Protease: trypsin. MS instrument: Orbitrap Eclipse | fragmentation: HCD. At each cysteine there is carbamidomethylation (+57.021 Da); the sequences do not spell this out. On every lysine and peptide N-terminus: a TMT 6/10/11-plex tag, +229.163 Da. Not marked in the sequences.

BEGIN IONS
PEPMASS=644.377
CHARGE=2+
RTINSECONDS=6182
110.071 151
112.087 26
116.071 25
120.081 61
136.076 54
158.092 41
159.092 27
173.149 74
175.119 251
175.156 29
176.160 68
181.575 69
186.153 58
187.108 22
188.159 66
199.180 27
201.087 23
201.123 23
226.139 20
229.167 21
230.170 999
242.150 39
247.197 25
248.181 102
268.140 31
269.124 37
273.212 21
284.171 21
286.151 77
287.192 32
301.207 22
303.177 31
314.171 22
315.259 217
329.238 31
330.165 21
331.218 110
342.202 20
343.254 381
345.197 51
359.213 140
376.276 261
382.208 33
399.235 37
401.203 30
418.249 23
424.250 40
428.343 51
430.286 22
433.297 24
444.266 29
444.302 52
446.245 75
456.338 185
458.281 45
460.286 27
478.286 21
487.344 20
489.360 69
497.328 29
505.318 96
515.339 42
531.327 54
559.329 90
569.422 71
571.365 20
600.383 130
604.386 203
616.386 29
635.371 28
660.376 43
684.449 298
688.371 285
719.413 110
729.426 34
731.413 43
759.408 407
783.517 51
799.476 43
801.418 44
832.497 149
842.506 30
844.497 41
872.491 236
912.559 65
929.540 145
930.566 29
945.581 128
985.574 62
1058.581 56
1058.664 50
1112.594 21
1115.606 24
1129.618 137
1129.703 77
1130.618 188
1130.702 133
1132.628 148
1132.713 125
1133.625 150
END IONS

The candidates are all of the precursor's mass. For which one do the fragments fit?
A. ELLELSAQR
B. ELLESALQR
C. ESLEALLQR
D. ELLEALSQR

C, peptide ESLEALLQR. b and y ions matched: 5 for A, 6 for B, 13 for C and 5 for D.

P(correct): 0.99
Peak identities: 112.087 is Imm-R-NH3; 158.092 is y1-NH3; 175.119 is y1; 230.170 is tag ion; 286.151 is y2-NH3; 303.177 is y2; 314.171 is int. LEA; 330.165 is int. SLE; 331.218 is a1; 359.213 is b1; 399.235 is y3-NH3; 401.203 is int. SLEA; 418.249 is a2; 446.245 is b2; 559.329 is b3; 600.383 is y5; 635.371 is prec-H2O²⁺; 660.376 is a4; 688.371 is b4; 729.426 is y6; 731.413 is a5; 759.408 is b5; 842.506 is y7; 844.497 is a6; 872.491 is b6; 929.540 is y8; 985.574 is b7